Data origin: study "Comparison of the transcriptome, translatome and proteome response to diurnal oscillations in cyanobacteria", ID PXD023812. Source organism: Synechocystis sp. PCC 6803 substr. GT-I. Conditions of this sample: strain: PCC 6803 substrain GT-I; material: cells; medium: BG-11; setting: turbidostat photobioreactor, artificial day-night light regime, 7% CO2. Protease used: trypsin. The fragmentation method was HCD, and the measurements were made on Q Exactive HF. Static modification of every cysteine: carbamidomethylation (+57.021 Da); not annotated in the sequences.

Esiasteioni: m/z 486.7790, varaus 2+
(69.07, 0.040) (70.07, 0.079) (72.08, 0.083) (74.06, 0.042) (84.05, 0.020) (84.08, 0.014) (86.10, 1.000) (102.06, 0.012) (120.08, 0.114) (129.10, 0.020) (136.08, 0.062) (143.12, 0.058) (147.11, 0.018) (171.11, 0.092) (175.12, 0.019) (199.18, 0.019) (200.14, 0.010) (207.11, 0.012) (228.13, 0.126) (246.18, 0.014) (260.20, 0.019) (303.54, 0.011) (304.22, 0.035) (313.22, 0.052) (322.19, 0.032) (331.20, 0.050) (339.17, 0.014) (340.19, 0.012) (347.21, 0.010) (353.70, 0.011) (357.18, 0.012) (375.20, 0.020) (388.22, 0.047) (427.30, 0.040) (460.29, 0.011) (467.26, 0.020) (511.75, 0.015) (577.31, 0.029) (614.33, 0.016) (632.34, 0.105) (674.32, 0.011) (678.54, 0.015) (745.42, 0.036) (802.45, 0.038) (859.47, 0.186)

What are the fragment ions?
147.11 y1; 331.20 y3; 388.22 y4; 632.34 y6; 745.42 y7; 802.45 y8; 859.47 y9; 171.11 b2; 228.13 b3; 129.10 y1-H2O; 467.26 y5-H2O; 614.33 y6-H2O; 143.12 a2; 200.14 a3; 339.17 internal PGPS; 375.20 internal GGLF; 70.07 imm. P; 84.08 imm. K-NH3; 86.10 imm. L/I; 120.08 imm. F

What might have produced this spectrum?
IGGLFPGPSK (very high)

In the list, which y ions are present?
y1, y3, y4, y6, y7, y8 and y9.